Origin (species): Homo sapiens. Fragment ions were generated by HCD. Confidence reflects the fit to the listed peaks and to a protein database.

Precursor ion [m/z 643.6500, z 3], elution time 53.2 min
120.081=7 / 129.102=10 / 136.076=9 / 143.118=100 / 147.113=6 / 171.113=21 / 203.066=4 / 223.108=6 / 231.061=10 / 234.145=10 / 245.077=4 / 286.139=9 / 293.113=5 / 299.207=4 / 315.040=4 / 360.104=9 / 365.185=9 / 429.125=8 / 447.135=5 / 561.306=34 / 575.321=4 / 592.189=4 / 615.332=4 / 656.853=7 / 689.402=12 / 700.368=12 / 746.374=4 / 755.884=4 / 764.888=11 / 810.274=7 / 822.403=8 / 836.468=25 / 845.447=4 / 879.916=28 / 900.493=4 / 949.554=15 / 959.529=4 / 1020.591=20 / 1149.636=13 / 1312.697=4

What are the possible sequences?
GIDDESYEAIFKPVMSK
P(correct): 0.99

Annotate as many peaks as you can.
147.113 y1 | 234.145 y2 | 365.185 y3 | 561.306 y5 | 689.402 y6 | 836.468 y7 | 949.554 y8 | 1020.591 y9 | 1149.636 y10 | 575.321 y10 2+ | 1312.697 y11 | 656.853 y11 2+ | 700.368 y12 2+ | 764.888 y13 2+ | 822.403 y14 2+ | 879.916 y15 2+ | 171.113 b2 | 286.139 b3 | 129.102 y1-H2O | 755.884 y13-H2O 2+ | 143.118 a2 | 203.066 DD-CO internal | 231.061 DD internal | 245.077 DE internal | 293.113 YE internal | 360.104 DDE internal | 447.135 DDES internal | 120.081 immonium F | 136.076 immonium Y